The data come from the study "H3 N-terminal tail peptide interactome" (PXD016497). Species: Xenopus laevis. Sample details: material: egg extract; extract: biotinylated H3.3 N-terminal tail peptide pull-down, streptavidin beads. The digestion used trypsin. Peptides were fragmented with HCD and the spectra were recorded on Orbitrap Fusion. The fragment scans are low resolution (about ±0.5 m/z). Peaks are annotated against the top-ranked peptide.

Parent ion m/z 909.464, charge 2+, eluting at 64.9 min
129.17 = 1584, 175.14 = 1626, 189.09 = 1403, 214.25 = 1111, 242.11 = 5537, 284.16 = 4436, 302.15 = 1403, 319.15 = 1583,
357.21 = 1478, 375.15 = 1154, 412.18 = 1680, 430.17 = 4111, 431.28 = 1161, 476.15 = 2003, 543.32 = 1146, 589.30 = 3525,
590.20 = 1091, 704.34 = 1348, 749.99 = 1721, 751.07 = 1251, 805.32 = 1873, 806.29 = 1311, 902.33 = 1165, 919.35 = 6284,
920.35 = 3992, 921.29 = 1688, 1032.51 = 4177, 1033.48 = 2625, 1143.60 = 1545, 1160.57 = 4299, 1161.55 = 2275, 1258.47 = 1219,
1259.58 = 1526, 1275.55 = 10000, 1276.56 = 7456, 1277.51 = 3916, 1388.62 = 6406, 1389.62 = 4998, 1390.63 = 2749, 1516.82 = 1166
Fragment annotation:
175.14  y1+ +R
375.15  y3+ +AE
476.15  y4+ +T
589.30  y5+ +L
704.34  y6+ +D
805.32  y7+ +T
919.35  y8+ +N
1032.51  y9+ +L
1160.57  y10+ +Q
1275.55  y11+ +D
1388.62  y12+ +I
1516.82  y13+ +Q
189.09  b2+ +ST
302.15  b3+ +L
430.17  b4+ +Q
543.32  b5+ +I
357.21  y3-H2O+
902.33  y8-NH3+
1143.60  y10-NH3+
1258.47  y11-NH3+
749.99  y13-H2O++
284.16  b3-H2O+
412.18  b4-H2O+
431.28  b4+ M+1
590.20  y5+ M+1
920.35  y8+ M+1
1033.48  y9+ M+1
1161.55  y10+ M+1
1276.56  y11+ M+1
1389.62  y12+ M+1
Assignment: STLQIDQLNTDLTAER
Certainty: 99%
Modifications: none
Monoisotopic mass: 1816.9167 Da
Intensity explained: 80%
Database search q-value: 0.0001
Order not fixed by the main ion series: S1-T2, A14-E15